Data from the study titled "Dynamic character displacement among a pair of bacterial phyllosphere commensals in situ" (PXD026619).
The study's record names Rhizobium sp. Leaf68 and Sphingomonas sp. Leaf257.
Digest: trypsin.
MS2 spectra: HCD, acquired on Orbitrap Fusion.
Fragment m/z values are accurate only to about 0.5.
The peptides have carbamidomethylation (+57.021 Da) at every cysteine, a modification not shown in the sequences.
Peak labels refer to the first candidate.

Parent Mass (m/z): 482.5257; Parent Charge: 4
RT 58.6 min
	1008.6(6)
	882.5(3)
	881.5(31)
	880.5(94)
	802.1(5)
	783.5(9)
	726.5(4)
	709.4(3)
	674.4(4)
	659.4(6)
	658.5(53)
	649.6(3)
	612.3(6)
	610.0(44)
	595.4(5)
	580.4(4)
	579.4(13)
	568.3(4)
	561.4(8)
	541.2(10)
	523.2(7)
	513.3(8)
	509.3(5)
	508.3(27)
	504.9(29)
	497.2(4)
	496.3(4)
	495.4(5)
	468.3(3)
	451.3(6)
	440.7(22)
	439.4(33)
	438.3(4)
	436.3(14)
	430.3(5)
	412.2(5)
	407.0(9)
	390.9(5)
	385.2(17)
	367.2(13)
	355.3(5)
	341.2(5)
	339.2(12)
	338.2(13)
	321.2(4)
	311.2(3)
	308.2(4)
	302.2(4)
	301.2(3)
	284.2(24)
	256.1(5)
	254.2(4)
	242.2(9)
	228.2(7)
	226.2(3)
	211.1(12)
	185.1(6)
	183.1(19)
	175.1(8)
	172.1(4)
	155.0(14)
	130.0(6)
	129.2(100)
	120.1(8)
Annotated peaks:
* 175.1 = y1
* 338.2 = y2
* 451.3 = y3
* 226.2 = y3(2+)
* 508.3 = y4
* 579.4 = y5
* 726.5 = y6
* 783.5 = y7
* 880.5 = y8
* 440.7 = y8(2+)
* 1008.6 = y9
* 504.9 = y9(2+)
* 610.0 = y11(2+)
* 407.0 = y11(3+)
* 658.5 = y12(2+)
* 439.4 = y12(3+)
* 802.1 = y15(2+)
* 228.2 = b2
* 612.3 = b6
* 321.2 = y2-NH3
* 211.1 = b2-NH3
* 308.2 = b3-NH3
* 595.4 = b6-NH3
* 120.1 = immonium F
* 509.3 = y4+i
* 580.4 = y5+i
* 881.5 = y8+i
Peptide: VKPGETPPLKPGFAGLYR, secure
Mods: none | Theoretical neutral mass: 1926.0727 Da | Precursor error: +0.5 ppm | Backbone bonds with an ion: 13 of 17 | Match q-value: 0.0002 | Measured neutral mass: 1926.074 Da | Residues the ladder does not order: V1-K2, G4-T6, P8-L9